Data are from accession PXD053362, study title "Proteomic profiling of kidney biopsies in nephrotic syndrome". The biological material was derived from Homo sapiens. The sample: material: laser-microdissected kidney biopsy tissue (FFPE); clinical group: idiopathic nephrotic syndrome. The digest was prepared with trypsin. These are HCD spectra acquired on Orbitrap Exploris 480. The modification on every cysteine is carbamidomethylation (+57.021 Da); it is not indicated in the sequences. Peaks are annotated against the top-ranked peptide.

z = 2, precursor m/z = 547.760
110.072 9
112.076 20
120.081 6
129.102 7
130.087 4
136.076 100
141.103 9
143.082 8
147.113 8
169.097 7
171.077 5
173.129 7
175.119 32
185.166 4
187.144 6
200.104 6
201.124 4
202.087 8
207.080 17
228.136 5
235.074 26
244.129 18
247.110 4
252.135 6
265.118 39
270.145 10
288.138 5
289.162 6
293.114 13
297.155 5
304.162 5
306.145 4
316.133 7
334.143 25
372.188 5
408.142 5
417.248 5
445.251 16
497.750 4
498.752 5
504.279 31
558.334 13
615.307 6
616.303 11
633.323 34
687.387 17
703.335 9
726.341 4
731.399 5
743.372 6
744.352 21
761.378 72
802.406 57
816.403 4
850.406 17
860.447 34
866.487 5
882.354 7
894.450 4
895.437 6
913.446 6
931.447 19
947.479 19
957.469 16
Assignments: y1 +R = 175.119 | y2 +E = 304.162 | y3 +L = 417.248 | y4 +S = 504.279 | y5 +E = 633.323 | y6 +Q = 761.378 | y7 +V = 860.447 | y8 +S = 947.479 | b2 +M[Oxidation]S = 235.074 | b3 +V = 334.143 | y4-NH3^2+ = 244.129 | y5-H2O = 615.307 | y6-H2O = 743.372 | y6-NH3 = 744.352 | y6-H2O^2+ = 372.188 | b2-CH4SO = 171.077 | b3-CH4SO = 270.145 | b3-H2O = 316.133 | a2 = 207.080 | a3 = 306.145 | internal SL-CO = 173.129 | internal SL = 201.124 | internal VQ = 228.136
Matches:
1) M[Oxidation]SVQESLER (confidence 0.99)
Molecular formula: C43H75N13O18S
Monoisotopic mass: 1093.5074 Da
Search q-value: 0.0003
Protein match: Glutamate dehydrogenase 1, mitochondrial (GLUD1, P00367)
Location: 468-476
Peptide ends: one end was not made by the enzyme
Order not shown by the fragments: none